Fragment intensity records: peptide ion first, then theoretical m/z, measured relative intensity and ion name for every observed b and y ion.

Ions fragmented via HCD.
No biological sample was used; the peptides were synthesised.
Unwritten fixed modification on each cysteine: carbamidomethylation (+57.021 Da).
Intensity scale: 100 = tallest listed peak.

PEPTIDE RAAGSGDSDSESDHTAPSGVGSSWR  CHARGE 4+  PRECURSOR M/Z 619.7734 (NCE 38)
m=175.119 i=9 = y1
m=224.619 i=1 = y3(2+)
m=228.146 i=1 = b2
m=268.135 i=1 = y4(2+)
m=299.183 i=3 = b3
m=308.146 i=1 = b7(2+)
m=351.662 i=1 = b8(2+)
m=356.204 i=3 = b4
m=361.198 i=7 = y2
m=409.175 i=1 = b9(2+)
m=443.236 i=6 = b5
m=448.230 i=15 = y3
m=452.691 i=2 = b10(2+)
m=466.733 i=3 = y9(2+)
m=500.258 i=9 = b6
m=535.262 i=16 = y4
m=592.284 i=100 = y5
m=615.284 i=26 = b7
m=621.305 i=1 = y12(2+)
m=686.772 i=16 = b14(2+)
m=691.352 i=5 = y6
m=702.317 i=5 = b8
m=737.295 i=23 = b15(2+)
m=748.374 i=9 = y7
m=750.316 i=3 = y23(3+)
m=772.814 i=25 = b16(2+)
m=786.856 i=1 = y15(2+)
m=817.344 i=13 = b9
m=821.340 i=2 = b17(2+)
m=830.372 i=1 = y16(2+)
m=835.406 i=8 = y8
m=864.856 i=1 = b18(2+)
m=887.885 i=1 = y17(2+)
m=893.367 i=7 = b19(2+)
m=904.375 i=2 = b10
m=932.458 i=10 = y9
m=1003.496 i=3 = y10
m=1033.418 i=3 = b11
m=1104.543 i=3 = y11
m=1120.450 i=1 = b12
m=1235.477 i=10 = b13
m=1544.621 i=1 = b16

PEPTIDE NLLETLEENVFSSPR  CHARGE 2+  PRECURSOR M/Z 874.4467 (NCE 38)
m=175.119 i=34 = y1
m=228.134 i=99 = b2
m=272.172 i=41 = y2
m=341.218 i=62 = b3
m=359.204 i=25 = y3
m=446.236 i=38 = y4
m=593.304 i=54 = y5
m=692.373 i=19 = y6
m=806.416 i=58 = y7
m=935.458 i=65 = y8
m=1064.501 i=95 = y9
m=1177.585 i=55 = y10
m=1278.632 i=96 = y11
m=1389.690 i=17 = b12
m=1407.675 i=100 = y12
m=1520.759 i=42 = y13

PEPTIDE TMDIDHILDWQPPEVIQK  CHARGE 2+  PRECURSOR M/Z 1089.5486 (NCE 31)
m=147.113 i=5 = y1
m=233.095 i=2 = b2
m=275.171 i=11 = y2
m=348.122 i=8 = b3
m=388.255 i=14 = y3
m=461.206 i=1 = b4
m=487.324 i=8 = y4
m=576.233 i=4 = b5
m=616.366 i=2 = y5
m=620.787 i=1 = b10(2+)
m=684.816 i=2 = b11(2+)
m=713.292 i=33 = b6
m=713.419 i=9 = y6
m=733.343 i=2 = b12(2+)
m=801.936 i=4 = y13(2+)
m=810.472 i=100 = y7
m=826.376 i=30 = b7
m=846.390 i=1 = b14(2+)
m=859.449 i=1 = y14(2+)
m=895.925 i=1 = b15(2+)
m=915.991 i=1 = y15(2+)
m=938.531 i=2 = y8
m=939.460 i=13 = b8
m=952.467 i=1 = b16(2+)
m=973.505 i=1 = y16(2+)
m=1016.496 i=1 = b17(2+)
m=1039.025 i=1 = y17(2+)
m=1054.487 i=25 = b9
m=1124.610 i=9 = y9
m=1239.637 i=10 = y10
m=1240.567 i=15 = b10
m=1352.721 i=13 = y11
m=1368.625 i=39 = b11
m=1465.805 i=4 = y12
m=1602.864 i=1 = y13
m=1691.773 i=2 = b14
m=1717.891 i=1 = y14
m=1790.842 i=2 = b15
m=1903.926 i=1 = b16

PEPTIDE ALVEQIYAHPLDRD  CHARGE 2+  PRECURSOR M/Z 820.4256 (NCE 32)
m=185.128 i=50 = b2
m=284.197 i=26 = b3
m=290.146 i=26 = y2
m=405.173 i=6 = y3
m=413.239 i=16 = b4
m=493.738 i=4 = y8(2+)
m=518.257 i=3 = y4
m=541.298 i=17 = b5
m=550.280 i=7 = y9(2+)
m=614.309 i=6 = y10(2+)
m=615.310 i=94 = y5
m=654.382 i=12 = b6
m=678.831 i=11 = y11(2+)
m=728.365 i=19 = y12(2+)
m=752.369 i=53 = y6
m=784.907 i=3 = y13(2+)
m=817.445 i=3 = b7
m=823.406 i=42 = y7
m=888.483 i=4 = b8
m=986.469 i=100 = y8
m=1025.542 i=8 = b9
m=1099.553 i=45 = y9
m=1227.612 i=23 = y10
m=1356.654 i=24 = y11
m=1455.723 i=7 = y12